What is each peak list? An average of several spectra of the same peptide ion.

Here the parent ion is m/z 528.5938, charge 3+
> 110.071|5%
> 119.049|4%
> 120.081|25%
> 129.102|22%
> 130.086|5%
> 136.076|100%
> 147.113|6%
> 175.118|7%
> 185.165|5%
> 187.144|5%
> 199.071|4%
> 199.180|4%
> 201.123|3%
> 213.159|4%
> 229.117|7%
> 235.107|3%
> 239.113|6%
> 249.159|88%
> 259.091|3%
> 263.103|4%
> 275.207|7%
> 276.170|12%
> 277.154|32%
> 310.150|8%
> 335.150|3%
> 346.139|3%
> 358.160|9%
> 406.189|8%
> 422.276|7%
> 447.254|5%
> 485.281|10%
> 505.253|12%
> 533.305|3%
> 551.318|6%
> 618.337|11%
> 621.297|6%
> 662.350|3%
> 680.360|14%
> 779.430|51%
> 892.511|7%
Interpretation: NSSMQAAYLIVAC[+57.0215]R
Confidence: 90%
Mods: carbamidomethylation on C13
Calculated mass: 1582.7596 Da
Organism: Escherichia coli
Stretches of unproven order: N1-L9
Assigned peaks:
m/z 175.118: y1 +R
m/z 335.150: y2 +C[+57.0215]
m/z 406.189: y3 +A
m/z 505.253: y4 +V
m/z 618.337: y5 +I
m/z 136.076: imm. Y

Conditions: Organism of origin: Escherichia coli. The peptide ions were fragmented by HCD.